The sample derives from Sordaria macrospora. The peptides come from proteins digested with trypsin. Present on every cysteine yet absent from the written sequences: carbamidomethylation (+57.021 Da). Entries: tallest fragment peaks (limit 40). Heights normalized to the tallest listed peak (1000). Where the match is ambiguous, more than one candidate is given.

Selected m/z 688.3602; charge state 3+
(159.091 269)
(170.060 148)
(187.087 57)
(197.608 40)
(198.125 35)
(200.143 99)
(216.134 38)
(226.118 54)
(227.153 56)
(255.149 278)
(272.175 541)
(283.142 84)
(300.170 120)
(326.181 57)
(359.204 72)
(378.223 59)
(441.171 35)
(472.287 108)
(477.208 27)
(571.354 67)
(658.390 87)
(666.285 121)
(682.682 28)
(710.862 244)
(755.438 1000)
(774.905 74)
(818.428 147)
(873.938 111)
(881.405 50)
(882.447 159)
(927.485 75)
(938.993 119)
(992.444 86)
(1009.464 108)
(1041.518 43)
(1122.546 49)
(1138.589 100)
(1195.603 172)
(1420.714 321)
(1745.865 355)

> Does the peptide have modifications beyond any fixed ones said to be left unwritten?
No, nothing to report.

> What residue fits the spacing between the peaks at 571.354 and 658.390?
A residue mass of 87.032, that of serine (S), matches the observed gap of 87.036.

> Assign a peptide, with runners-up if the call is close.
WLQSKPQGPNGDPSVLSPR (secure)

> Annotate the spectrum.
y2 +PR	272.18
y3 +S	359.20
y4 +L	472.29
y5 +V	571.35
y6 +S	658.39
y7 +P	755.44
y7 2+	378.22
y9 +GD	927.49
y10 +N	1041.52
y11 +P	1138.59
y12 +G	1195.60
y14 +PQ	1420.71
y14 2+	710.86
y15 2+ +K	774.91
y16 2+ +S	818.43
y17 2+ +Q	882.45
y18 2+ +L	938.99
b2 +WL	300.17
y2-NH3	255.15
y17-H2O	1745.87
y17-NH3 2+	873.94
precursor-NH3 3+	682.68
internal PQ-CO	198.13
internal SK	216.13
internal PQ	226.12
W immonium	159.09

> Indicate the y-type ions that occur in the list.
y2, y3, y4, y5, y6, y7, y9, y10, y11, y12, y14, y15, y16, y17 and y18.

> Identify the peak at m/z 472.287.
The signal at m/z 472.287 is annotated y4: the last 4 residues (LSPR), charge 1+.

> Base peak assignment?
The peak at m/z 755.438 comes from y7, that is, the last 7 residues (PSVLSPR), charge 1+.

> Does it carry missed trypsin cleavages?
The peptide contains none.